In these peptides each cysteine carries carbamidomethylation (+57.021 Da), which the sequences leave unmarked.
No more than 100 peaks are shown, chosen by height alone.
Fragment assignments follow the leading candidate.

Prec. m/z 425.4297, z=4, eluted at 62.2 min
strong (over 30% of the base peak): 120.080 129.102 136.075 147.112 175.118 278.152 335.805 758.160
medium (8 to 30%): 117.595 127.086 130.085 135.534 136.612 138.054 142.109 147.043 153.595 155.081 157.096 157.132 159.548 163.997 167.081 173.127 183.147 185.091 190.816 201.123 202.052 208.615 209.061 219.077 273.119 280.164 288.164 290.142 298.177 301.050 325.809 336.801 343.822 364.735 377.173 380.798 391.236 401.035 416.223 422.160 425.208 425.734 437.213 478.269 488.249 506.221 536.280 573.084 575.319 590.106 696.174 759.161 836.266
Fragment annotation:
129.10	y1-18
130.09	y1-17
147.11	y1
155.08	b2-64
219.08	b2
278.15	y2
280.16	int PSI-18
288.16	y5(2+)
298.18	int PSI
391.24	y3
401.04	b3
478.27	y4
573.08	b5
575.32	y5
758.16	b7
759.16	b7 isotope
Leading candidate: AM[Oxidation]EGDQGPLGVPSIMK and an iron(III) ion in place of three protons (+52.911 Da), position not fixed by the fragments
Assignment confidence: 0.90
Lower-ranked matches: nothing close
Protein's organism: Nitrospira moscoviensis | Neutral mass: 1697.690 Da

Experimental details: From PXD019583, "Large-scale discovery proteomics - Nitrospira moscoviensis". Taxonomy: Nitrospira moscoviensis. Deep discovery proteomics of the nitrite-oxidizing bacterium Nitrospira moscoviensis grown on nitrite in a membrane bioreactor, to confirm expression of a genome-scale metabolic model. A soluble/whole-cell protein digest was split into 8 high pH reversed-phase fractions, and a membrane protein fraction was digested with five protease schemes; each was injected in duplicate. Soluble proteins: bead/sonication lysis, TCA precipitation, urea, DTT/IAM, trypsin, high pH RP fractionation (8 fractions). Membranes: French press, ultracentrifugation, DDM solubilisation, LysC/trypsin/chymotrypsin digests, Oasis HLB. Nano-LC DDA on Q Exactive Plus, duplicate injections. Proteolysis: trypsin.